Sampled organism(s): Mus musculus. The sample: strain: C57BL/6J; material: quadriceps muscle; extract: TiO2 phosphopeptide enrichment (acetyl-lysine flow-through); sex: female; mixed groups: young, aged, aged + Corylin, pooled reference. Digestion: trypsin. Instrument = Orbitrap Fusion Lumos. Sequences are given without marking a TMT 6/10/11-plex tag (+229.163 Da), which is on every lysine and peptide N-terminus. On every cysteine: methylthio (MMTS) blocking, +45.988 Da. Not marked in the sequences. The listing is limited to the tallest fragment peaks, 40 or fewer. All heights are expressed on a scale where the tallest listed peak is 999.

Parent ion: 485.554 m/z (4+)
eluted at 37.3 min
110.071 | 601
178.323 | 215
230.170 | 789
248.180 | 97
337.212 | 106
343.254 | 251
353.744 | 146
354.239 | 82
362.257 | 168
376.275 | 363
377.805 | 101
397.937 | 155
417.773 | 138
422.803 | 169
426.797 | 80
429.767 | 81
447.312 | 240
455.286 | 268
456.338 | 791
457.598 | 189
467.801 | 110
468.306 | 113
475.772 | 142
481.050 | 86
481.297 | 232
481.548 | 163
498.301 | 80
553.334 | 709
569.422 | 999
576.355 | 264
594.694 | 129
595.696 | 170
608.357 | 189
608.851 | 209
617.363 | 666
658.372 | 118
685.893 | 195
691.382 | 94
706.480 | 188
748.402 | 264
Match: ILIHQKGDEAK
Match confidence: confident
Modifications: only the fixed ones
Formula: C79[13C]12H154N19[15N]3O23
Theoretical neutral mass: 1938.1871 Da
Explained intensity: 83%
Backbone bonds with an ion: 10 of 10
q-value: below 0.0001
Measured neutral mass: 1938.187 Da
Order not fixed by the main ion series: none
Marked peaks: 376.275 [y1], 447.312 [y2], 576.355 [y3], 691.382 [y4], 748.402 [y5], 553.334 [y6++], 617.363 [y7++], 685.893 [y8++], 457.598 [y8+++], 343.254 [b1], 456.338 [b2], 569.422 [b3], 706.480 [b4], 353.744 [b4++], 417.773 [b5++], 397.937 [b6+++], 455.286 [b8+++], 498.301 [b9+++], 608.357 [y7-H2O++], 608.851 [y7-NH3++], 481.050 [precursor-H2O++++], 481.297 [precursor-NH3++++], 658.372 [internal QKGD], 110.071 [Imm-H], 230.170 [intact tag], 481.548 [precursor-NH3++++ isotope]